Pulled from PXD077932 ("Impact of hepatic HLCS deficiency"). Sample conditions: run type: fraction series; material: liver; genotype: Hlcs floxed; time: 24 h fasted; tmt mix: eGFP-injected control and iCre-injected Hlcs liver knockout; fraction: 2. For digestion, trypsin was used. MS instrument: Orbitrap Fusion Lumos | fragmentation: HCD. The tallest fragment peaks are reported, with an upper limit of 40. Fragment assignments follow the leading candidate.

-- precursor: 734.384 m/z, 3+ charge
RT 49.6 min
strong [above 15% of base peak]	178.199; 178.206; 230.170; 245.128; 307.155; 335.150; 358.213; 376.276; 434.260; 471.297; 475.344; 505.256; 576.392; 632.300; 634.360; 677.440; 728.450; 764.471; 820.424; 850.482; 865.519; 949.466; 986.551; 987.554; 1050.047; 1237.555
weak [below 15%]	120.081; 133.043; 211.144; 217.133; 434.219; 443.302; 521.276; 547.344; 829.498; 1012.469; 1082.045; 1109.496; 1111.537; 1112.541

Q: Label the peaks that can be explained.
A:
- 376.28: y1 +K[+229.1629]
- 475.34: y2 +V
- 576.39: y3 +T
- 677.44: y4 +T
- 764.47: y5 +S
- 865.52: y6 +T
- 211.14: b2 +LP
- 358.21: b3 +F
- 471.30: b4 +I
- 634.36: b5 +Y
- 820.42: b7 +GE
- 949.47: b8 +E
- 1109.50: b9 +C[+57.0215]
- 1237.56: b10 +Q
- 443.30: a4
- 217.13: internal PF-28
- 245.13: internal PF
- 521.28: internal PFIY
- 120.08: F immonium
- 133.04: C(cam) immonium
- 230.17: intact tag

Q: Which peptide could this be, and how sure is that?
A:
#1 LPFIYGEEC[+57.0215]QVTSTTVK[+229.1629] (0.99)